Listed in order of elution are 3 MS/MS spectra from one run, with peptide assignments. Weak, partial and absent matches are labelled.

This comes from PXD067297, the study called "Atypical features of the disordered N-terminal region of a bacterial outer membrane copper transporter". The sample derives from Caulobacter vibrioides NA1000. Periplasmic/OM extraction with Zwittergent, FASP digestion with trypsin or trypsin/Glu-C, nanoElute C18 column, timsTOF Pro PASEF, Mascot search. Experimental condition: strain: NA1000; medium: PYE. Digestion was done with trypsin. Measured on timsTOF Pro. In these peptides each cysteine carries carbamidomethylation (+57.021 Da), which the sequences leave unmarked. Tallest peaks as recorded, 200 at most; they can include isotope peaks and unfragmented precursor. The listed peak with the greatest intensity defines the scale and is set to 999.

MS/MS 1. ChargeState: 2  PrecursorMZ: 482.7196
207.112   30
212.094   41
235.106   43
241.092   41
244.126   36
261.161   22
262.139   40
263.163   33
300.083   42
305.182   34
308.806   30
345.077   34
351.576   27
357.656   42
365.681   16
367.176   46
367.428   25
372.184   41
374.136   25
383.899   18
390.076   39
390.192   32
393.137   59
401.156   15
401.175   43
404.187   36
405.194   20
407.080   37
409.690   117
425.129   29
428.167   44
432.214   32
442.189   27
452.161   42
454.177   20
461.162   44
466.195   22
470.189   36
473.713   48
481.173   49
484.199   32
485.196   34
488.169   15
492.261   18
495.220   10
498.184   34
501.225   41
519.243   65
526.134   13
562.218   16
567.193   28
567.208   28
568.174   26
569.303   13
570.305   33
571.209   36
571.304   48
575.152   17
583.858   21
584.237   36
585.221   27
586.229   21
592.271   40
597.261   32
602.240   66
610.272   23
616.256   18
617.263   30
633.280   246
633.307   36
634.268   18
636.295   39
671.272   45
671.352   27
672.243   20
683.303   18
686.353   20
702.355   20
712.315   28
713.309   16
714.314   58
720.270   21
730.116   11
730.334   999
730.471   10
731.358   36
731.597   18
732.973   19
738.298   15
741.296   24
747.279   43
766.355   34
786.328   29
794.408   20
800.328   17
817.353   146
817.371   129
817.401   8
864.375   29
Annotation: 262.139 (y2 +N[+0.9840]K), 390.192 (y3 +Q), 519.243 (y4 +E), 633.280 (y5 +N), 730.334 (y6 +P), 817.371 (y7 +S), 235.106 (b2 +FS), 244.126 (y2-H2O), 372.184 (y3-H2O), 501.225 (y4-H2O), 616.256 (y5-NH3), 712.315 (y6-H2O), 713.309 (y6-NH3), 800.328 (b7-H2O), 207.112 (a2), 473.713 (p-H2O^2)
Possible peptides:
1) FSPNEQN[+0.9840]K [80%]
2) FSPNEQ[+0.9840]NK [15%]
Localization is not certain.
Protein match: Glutamyl endopeptidase (sspA, P0C1U8) | Protein positions: 167-174

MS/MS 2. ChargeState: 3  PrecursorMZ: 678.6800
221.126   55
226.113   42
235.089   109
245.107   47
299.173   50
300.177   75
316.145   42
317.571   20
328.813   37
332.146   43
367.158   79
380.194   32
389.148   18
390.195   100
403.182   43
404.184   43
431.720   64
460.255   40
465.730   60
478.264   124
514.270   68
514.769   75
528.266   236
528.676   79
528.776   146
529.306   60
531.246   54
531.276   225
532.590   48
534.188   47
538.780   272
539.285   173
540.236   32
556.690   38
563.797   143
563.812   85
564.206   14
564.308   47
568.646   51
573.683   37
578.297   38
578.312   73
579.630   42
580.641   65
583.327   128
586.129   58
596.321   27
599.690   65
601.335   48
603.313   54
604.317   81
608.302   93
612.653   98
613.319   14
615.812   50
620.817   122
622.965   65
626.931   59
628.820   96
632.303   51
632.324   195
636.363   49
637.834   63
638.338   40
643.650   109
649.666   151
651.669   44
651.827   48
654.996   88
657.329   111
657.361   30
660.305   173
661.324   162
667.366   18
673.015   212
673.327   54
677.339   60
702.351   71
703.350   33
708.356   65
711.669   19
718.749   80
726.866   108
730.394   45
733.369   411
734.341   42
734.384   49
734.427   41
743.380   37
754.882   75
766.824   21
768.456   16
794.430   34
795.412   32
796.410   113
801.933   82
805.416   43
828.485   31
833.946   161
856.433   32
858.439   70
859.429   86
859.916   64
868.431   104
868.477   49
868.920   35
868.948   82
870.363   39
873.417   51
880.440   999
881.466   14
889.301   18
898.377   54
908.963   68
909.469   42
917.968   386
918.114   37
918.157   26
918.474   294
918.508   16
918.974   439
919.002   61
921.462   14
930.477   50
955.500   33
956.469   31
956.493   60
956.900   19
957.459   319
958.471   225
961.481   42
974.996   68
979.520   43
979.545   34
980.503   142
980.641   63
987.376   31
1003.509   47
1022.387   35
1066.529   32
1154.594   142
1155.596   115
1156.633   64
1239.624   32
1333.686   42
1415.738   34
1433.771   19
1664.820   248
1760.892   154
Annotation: 235.089 (y2 +TD), 403.182 (y4 +PA), 531.276 (y5 +K), 632.324 (y6 +T), 733.369 (y7 +T), 880.440 (y8 +F), 979.520 (y9 +V), 538.780 (y10^2 +P), 1239.624 (y11 +Y), 1664.820 (y15), 868.431 (y16^2 +A), 917.968 (y17^2 +V), 654.996 (y18^3 +Q), 299.173 (b3 +AQV), 583.327 (b6 +AGR), 795.412 (b8 +PD), 528.266 (b10^2 +YP), 1154.594 (b11 +V), 431.720 (y8-H2O^2), 859.429 (y16-H2O^2), 859.916 (y16-NH3^2), 908.963 (y17-H2O^2), 743.380 (b14-H2O^2), 856.433 (b16-NH3^2), 478.264 (internal-FTTK), 539.285 (y10^2 M+1), 909.469 (y17-H2O^2 M+1), 918.474 (y17^2 M+1), 918.974 (y17^2 M+2), 1155.596 (b11 M+1)
Possible peptides:
1) AQVAGRPDYPVFTTKPATD [99%]
Mods: none | Chemical formula: C91H140N24O29 | Protein match: Bifunctional protein PutA (putA, A0A0H3C5Q1) | Protein positions: 353-371 | Peptide ends: one end was not made by the enzyme

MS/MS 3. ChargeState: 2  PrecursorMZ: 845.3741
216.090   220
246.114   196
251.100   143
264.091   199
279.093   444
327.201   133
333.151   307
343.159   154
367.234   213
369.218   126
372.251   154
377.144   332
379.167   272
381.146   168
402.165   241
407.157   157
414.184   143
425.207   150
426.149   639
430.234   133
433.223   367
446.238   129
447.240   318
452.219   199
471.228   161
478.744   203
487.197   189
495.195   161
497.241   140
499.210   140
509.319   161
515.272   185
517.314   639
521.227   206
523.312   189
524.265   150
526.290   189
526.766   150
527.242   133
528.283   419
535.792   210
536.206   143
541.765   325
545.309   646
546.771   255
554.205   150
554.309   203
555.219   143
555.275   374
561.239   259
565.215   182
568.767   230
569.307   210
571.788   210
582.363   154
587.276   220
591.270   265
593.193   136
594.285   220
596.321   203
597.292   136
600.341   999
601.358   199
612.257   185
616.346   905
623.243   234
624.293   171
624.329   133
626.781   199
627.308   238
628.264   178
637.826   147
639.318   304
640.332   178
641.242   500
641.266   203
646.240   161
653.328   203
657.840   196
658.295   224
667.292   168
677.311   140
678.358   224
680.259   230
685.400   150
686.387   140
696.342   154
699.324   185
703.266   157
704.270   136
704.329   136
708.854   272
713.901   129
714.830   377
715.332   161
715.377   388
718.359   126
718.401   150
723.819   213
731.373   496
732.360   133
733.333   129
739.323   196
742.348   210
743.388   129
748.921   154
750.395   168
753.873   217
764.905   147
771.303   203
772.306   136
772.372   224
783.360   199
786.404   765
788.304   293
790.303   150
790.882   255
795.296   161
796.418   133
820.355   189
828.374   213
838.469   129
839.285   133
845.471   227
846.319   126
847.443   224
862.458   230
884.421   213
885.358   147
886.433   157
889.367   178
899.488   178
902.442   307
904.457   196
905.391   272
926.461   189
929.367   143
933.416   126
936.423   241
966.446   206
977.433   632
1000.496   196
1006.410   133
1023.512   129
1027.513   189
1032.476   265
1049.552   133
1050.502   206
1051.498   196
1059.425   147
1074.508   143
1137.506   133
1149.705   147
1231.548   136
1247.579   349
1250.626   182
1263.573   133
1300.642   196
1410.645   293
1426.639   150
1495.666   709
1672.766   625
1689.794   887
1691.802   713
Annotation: 426.149 (y3 +YDE), 554.205 (y4 +Q), 641.242 (y5 +S), 788.304 (y6 +F), 446.238 (b4), 545.309 (b5 +V), 616.346 (b6 +A), 731.373 (b7 +D), 902.442 (b9 +NG), 528.283 (b5-NH3), 884.421 (b9-H2O), 1032.476 (b10-NH3), 1247.579 (b12-NH3), 1410.645 (b13-NH3), 517.314 (a5)
Possible peptides:
1) IGFQVADNGFSQYDE [80%]
2) something else [20%]